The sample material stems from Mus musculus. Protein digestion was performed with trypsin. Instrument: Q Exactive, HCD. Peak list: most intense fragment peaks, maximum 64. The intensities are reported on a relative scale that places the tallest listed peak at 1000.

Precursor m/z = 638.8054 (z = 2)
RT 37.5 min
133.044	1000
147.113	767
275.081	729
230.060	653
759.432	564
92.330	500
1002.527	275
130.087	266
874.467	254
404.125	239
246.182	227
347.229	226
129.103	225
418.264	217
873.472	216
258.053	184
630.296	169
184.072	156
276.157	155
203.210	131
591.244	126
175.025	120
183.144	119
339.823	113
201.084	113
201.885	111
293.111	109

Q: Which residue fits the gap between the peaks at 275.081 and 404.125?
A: Delta = 129.044; match: glutamate (E) (residue mass 129.043).

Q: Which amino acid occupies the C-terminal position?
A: Lysine [K].

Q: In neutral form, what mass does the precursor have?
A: The neutral mass is 1275.596 Da, from (m/z − 1.00728) × 2.

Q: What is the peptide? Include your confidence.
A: C[+57.0215]NENGGNLATVK
Certainty: 0.99

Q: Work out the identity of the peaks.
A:
mz,ion
129.103,y1-H2O
130.087,y1-NH3
133.044,a1
147.113,y1
246.182,y2
258.053,b2-NH3
275.081,b2
347.229,y3
404.125,b3
418.264,y4
630.296,parent-NH3^2
759.432,y8
873.472,y9
1002.527,y10

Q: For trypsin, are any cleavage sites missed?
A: Missed sites: 0.